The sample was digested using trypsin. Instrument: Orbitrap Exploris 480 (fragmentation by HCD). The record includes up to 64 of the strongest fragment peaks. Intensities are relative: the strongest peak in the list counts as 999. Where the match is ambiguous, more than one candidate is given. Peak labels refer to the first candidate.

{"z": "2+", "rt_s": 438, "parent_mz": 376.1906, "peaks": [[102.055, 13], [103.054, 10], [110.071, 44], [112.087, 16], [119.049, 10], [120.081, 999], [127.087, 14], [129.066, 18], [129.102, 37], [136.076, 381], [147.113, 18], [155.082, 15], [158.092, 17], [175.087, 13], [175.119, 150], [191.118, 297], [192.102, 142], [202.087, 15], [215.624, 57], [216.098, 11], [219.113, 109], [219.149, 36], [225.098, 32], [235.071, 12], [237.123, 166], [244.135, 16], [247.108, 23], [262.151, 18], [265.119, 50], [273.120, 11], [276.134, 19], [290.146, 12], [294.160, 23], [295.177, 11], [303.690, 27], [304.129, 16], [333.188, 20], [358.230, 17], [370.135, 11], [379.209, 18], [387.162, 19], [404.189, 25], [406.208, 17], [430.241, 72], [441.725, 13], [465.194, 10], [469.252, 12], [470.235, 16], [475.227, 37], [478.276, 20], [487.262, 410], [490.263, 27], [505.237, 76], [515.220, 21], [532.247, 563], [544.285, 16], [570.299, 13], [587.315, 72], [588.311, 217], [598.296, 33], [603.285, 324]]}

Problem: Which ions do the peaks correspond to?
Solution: 112.087 -> imm(R-NH3), 136.076 -> imm(Y), 158.092 -> y1-NH3, 175.119 -> y1, 215.624 -> y4(2+), 237.123 -> a2, 244.135 -> y5(2+), 247.108 -> b2-H2O, 262.151 -> y2, 265.119 -> b2, 304.129 -> b3-H2O, 333.188 -> y3, 430.241 -> y4, 469.252 -> y5-H2O, 470.235 -> y5-NH3, 487.262 -> y5, 570.299 -> y6-H2O, 588.311 -> y6

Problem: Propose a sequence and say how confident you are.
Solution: YTGPASR - confident, 99%
Probable co-eluting peptide: FAGANDR (2+, m/z 375.68): 219.113 -> b2, 276.134 -> b3, 290.146 -> y2, 404.189 -> y3, 475.227 -> y4, 532.247 -> y5, 603.285 -> y6